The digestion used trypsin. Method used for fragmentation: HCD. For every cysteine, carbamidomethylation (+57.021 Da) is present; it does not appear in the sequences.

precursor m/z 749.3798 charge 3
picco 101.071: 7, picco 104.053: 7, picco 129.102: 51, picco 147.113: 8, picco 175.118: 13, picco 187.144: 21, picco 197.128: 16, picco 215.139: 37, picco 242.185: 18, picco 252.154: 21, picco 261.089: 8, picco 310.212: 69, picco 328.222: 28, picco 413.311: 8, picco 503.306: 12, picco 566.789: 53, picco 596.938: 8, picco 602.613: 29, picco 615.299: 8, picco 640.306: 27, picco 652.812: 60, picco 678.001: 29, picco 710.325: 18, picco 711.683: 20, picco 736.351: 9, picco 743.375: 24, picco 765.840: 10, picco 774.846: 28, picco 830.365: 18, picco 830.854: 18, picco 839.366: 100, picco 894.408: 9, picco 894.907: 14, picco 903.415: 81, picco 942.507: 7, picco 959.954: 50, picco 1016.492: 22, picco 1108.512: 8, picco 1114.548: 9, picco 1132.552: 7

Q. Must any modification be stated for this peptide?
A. No modification to report.

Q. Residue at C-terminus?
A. The residue is arginine (R).

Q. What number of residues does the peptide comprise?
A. 20 residues.

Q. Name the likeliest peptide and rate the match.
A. LTILKEEDGDAGKEEDARTR - 99%

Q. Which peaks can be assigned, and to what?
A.
175.118,y1
187.144,a2
197.128,b2-H2O
215.139,b2
242.185,LK internal
252.154,y4^2+
310.212,b3-H2O
328.222,b3
503.306,y4
566.789,y10^2+
615.299,y11-H2O^2+
640.306,y17^3+
652.812,y12^2+
678.001,y18^3+
710.325,y13^2+
711.683,y19^3+
743.375,precursor-H2O^3+
765.840,y14-H2O^2+
774.846,y14^2+
830.365,y15-H2O^2+
830.854,y15-NH3^2+
839.366,y15^2+
894.408,y16-H2O^2+
894.907,y16-NH3^2+
903.415,y16^2+
942.507,b8
959.954,y17^2+
1016.492,y18^2+
1114.548,b10